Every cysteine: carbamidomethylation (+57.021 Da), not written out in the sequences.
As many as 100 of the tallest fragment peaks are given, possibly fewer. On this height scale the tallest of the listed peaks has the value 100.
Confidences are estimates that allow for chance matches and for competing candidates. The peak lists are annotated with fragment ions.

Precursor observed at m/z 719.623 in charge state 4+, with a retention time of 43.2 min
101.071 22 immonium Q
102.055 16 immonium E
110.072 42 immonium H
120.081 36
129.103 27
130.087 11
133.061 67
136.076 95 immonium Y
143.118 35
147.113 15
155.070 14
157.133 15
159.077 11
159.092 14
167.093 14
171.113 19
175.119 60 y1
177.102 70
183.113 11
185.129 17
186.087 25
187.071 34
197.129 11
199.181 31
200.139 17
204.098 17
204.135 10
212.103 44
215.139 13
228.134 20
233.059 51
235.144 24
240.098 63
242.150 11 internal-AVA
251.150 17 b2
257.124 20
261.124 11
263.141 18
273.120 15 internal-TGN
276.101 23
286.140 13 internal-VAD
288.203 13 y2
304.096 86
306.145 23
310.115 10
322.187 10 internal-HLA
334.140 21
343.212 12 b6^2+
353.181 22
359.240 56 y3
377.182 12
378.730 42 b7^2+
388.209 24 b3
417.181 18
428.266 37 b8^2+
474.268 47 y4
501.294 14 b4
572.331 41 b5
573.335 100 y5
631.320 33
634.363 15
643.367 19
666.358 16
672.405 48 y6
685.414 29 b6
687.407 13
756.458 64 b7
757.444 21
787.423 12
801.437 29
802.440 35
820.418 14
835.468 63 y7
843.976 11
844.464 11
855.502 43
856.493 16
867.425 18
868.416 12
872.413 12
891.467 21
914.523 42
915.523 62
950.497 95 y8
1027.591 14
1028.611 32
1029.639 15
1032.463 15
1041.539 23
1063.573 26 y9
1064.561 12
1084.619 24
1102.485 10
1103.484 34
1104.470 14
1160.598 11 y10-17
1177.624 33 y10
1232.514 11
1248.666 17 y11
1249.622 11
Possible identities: {"LHHLALAVADGETGNQANIDYVVDAIR": "99%"}
Mods: none
Explained intensity: 39%
Backbone bonds with an ion: 18 of 26
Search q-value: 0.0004
Source protein: Uncharacterized protein (A1356_02610, A0A291ILU5)
Position in protein: 312-338
Measured neutral mass: 2874.463 Da
Order taken from the database: L1-H2, A9-Q16

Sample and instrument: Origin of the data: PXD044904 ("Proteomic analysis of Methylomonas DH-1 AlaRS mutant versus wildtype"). The biological material was derived from Methylomonas sp. Sample conditions: strain: DH-1; material: cells; medium: nitrate mineral salts medium with 20% methane. Proteins were subjected to digestion with trypsin. Instrument used: Q Exactive Plus. Fragmentation used: HCD.